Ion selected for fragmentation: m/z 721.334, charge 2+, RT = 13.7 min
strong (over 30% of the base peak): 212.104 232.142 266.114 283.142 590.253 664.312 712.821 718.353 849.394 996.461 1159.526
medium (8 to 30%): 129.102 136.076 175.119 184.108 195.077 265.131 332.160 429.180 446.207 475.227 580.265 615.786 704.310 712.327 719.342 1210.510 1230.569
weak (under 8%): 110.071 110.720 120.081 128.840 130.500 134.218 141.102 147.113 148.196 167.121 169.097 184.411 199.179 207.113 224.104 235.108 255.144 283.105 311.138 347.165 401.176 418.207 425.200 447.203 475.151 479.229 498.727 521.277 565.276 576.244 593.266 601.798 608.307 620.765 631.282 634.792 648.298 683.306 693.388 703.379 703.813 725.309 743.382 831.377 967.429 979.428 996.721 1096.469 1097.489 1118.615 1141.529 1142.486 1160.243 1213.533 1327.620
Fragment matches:
175.119  y1
232.142  y2
347.165  y3
475.227  y4
590.253  y5
718.353  y6
849.394  y7
425.200  y7++
996.461  y8
498.727  y8++
1159.526  y9
580.265  y9++
1230.569  y10
615.786  y10++
1327.620  y11
664.312  y11++
212.104  b2
283.142  b3
446.207  b4
593.266  b5
967.429  b8
1210.510  b10
831.377  y7-H2O
979.428  y8-NH3
1141.529  y9-H2O
1142.486  y9-NH3
1213.533  y10-NH3
195.077  b2-NH3
265.131  b3-H2O
266.114  b3-NH3
429.180  b4-NH3
576.244  b5-NH3
184.108  a2
255.144  a3
565.276  a5
712.327  precursor-H2O++
712.821  precursor-NH3++
141.102  int. PA-CO
169.097  int. PA
207.113  int. AY-CO
235.108  int. AY
311.138  int. YF
332.160  int. PAY
479.229  int. PAYF
120.081  F immonium
136.076  Y immonium
Rank 1: NPAYFMKDQDGR
Confidence: high, 99%
Calculated monoisotopic mass: 1440.6456 Da | Intensity explained: 87% | Backbone bonds with an ion: 11 of 11 | Protein: Periplasmic dipeptide transport protein (DEACI_3319, A0A8S0X6L4) | Species: Acididesulfobacillus acetoxydans | Observed mass: 1440.653 Da | Order taken from the database: none

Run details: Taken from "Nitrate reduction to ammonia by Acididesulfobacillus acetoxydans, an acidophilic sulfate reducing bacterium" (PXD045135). The sample was obtained from Acididesulfobacillus acetoxydans. Experimental condition: strain: DSM 29876; material: cells; medium: anoxic basal medium with glycerol and yeast extract; time: mid-exponential phase; treatment: nitrate as electron acceptor (20 mM nitrate). Digested with trypsin. Instrument used: Orbitrap Exploris 480. Fragmentation used: HCD.